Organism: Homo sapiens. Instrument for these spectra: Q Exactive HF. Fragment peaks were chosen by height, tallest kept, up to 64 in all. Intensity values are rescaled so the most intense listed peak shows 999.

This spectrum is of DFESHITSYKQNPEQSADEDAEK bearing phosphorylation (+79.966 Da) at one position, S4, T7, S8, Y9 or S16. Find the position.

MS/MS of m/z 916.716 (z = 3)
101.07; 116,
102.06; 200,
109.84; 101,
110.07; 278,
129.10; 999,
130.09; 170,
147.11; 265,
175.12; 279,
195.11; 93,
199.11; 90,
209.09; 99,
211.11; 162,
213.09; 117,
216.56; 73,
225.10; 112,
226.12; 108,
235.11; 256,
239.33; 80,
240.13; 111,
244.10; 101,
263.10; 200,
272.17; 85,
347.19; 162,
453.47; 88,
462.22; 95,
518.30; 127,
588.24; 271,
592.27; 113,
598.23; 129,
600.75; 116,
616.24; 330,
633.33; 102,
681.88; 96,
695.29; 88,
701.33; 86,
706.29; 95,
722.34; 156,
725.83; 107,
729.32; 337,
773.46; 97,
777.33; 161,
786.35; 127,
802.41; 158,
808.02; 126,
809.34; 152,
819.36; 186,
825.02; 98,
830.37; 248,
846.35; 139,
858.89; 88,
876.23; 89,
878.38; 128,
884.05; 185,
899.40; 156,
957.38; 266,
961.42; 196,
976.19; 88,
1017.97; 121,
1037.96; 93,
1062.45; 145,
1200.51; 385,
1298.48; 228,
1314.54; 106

It is on S16, making the peptide DFESHITSYKQNPEQS(ph)ADEDAEK. Placement on S16 fits b12^2+ at 725.83 and y11 at 1298.48; placement on Y9 does not. When tested against b12^2+ at 725.83 and y11 at 1298.48, the placement at S16 holds and the placement at S8 does not. The assignment to S16 agrees with b12^2+ at 725.83, b7 at 830.37 and y11 at 1298.48, while the assignment to T7 does not.

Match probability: 99%
Peak identities: imm Q at 101.07, imm E at 102.06, imm H at 110.07, y1-H2O at 129.10, y1-NH3 at 130.09, y1 at 147.11, int(SH) at 225.10, a2 at 235.11, b2 at 263.10, y3 at 347.19, y4 at 462.22, a5 at 588.24, b5-H2O at 598.23, y11-H3PO4^2+ at 600.75, b5 at 616.24, a6 at 701.33, y6 at 706.29, b12^2+ at 725.83, b6 at 729.32, y7 at 777.33, y20^3+ at 786.35, b7 at 830.37, y8-H3PO4 at 846.35, y22^3+ at 878.38, parent-H3PO4^3+ at 884.05, b8-H2O at 899.40, y17-H3PO4^2+ at 961.42, y18-H3PO4^2+ at 1017.97, b9-H2O at 1062.45, y11-H3PO4 at 1200.51, y11 at 1298.48, y12-H3PO4 at 1314.54